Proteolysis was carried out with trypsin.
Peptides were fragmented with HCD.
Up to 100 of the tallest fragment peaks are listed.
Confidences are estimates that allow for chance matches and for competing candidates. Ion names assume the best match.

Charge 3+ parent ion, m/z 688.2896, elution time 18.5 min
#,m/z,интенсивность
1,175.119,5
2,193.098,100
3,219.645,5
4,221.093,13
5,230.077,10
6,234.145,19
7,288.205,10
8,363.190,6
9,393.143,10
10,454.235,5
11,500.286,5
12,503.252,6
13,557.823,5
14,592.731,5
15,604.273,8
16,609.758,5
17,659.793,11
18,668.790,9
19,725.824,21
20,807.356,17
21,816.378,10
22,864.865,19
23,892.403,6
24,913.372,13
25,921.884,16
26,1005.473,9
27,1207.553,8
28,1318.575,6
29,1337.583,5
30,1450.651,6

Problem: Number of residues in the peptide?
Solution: A total of 17 residues.

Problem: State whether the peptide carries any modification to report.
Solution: No reportable modification.

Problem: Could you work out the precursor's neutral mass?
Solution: It is 2061.847 Da, since (m/z − 1.00728) × 3 gives that value.

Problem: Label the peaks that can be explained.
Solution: 193.10 is a2, 221.09 is b2, 230.08 is internal ND, 234.15 is y2, 363.19 is y3, 393.14 is internal YND, 503.25 is y8++, 604.27 is y10++, 659.79 is y11-H2O++, 668.79 is y11++, 725.82 is y12++, 807.36 is y13++, 864.87 is y14++, 892.40 is y7, 913.37 is y15-NH3++, 921.88 is y15++, 1005.47 is y8, 1207.55 is y10, 1318.58 is y11-H2O, 1450.65 is y12

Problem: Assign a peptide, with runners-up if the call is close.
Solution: GYNDYNESDIEREDESK
Probability: 0.99